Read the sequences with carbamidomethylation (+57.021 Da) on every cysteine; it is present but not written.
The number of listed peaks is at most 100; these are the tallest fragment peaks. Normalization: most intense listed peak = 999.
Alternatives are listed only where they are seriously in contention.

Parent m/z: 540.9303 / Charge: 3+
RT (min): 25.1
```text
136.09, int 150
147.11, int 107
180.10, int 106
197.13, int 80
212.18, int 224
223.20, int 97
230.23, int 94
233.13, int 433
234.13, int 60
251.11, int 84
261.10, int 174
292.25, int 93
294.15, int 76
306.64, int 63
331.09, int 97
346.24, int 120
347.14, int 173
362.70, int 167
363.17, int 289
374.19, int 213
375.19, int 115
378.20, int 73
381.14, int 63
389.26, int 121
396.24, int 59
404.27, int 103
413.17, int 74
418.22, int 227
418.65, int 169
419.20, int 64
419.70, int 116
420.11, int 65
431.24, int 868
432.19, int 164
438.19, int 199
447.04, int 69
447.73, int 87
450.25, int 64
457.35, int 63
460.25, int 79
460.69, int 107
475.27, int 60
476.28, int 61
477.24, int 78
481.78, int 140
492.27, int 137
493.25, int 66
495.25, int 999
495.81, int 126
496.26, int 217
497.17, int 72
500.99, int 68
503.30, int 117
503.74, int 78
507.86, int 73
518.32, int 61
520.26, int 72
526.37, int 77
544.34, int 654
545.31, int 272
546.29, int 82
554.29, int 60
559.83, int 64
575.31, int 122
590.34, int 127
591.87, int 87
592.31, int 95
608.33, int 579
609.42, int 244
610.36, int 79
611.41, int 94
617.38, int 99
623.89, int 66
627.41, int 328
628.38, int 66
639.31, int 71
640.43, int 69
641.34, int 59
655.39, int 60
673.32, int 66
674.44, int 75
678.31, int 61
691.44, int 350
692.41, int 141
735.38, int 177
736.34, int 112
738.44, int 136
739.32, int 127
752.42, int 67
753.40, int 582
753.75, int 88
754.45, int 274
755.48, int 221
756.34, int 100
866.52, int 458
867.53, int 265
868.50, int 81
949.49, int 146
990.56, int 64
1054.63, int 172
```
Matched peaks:
| m/z | ion |
|---|---|
| 147.11 | y1 +K |
| 294.15 | y2 +M(ox) |
| 381.14 | y3 +S |
| 438.19 | y4 +G |
| 495.25 | y5 +G |
| 608.33 | y6 +L |
| 378.20 | y7^2 +M(ox) |
| 559.83 | y10^2 +SYI |
| 623.89 | y11^2 +K |
| 212.18 | b3 +GGP |
| 503.30 | b5 +YK |
| 590.34 | b6 +S |
| 753.40 | b7 +Y |
| 866.52 | b8 +I |
| 592.31 | b11^2 +M(ox)LG |
| 363.17 | y3-18 |
| 477.24 | y5-18 |
| 735.38 | b7-18 |
| 655.39 | b13-18^2 |
| 475.27 | a5 |
| 136.09 | imm Y |
| 609.42 | y6 13C |
| 867.53 | b8 13C |
Matches:
* GGPYKSYIM(ox)LGGSM(ox)K (0.99)
PTMs: oxidation on M9 and oxidation on M14; Intensity explained: 33%; Backbone bonds with an ion: 12 of 14; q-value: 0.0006; Protein's organism: Chlamydomonas reinhardtii; Observed mass: 1619.769 Da; Order not fixed by the main ion series: G1-P3

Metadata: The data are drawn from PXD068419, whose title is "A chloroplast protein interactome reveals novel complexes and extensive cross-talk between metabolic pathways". Sampled organism(s): Chlamydomonas reinhardtii. Conditions of this sample: material: cells; genotype: expressing Venus-3xFLAG-tagged chloroplast protein; treatment: anti-FLAG affinity purification; medium: TP medium, air bubbling, 150 umol photons m-2 s-1 light; extract: FLAG pull-down eluate, in-gel tryptic digest. The protease here was trypsin. Spectra from Orbitrap Fusion Lumos. Expect fragment mass errors of up to 0.5 m/z.